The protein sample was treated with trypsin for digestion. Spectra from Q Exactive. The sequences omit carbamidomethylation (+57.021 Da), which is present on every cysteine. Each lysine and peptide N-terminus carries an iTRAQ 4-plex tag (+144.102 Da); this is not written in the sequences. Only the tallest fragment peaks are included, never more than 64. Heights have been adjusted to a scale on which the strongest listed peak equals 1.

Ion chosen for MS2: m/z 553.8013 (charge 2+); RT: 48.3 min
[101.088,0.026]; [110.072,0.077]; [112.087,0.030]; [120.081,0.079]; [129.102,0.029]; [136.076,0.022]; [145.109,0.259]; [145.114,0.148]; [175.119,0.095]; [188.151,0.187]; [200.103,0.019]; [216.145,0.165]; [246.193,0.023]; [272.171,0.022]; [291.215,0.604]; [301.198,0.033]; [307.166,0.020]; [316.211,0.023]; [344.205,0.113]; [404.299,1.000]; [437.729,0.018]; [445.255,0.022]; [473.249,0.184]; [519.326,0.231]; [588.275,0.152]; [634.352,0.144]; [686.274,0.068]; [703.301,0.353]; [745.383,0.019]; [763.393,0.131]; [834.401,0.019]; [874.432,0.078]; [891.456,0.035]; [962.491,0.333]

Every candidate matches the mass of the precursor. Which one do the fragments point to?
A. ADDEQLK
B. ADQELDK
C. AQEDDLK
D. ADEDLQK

C, that is, AQEDDLK. Looking at matched b and y ions, we get 5 for A, 5 for B, 11 for C and 3 for D.

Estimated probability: 99%
Peak annotations: 291.215 (y1), 404.299 (y2), 519.326 (y3), 634.352 (y4), 763.393 (y5), 891.456 (y6), 216.145 (b1), 344.205 (b2), 473.249 (b3), 588.275 (b4), 703.301 (b5), 745.383 (y5-H2O), 874.432 (y6-NH3), 686.274 (b5-NH3), 188.151 (a1), 316.211 (a2), 445.255 (a3), 145.109 (cleaved tag)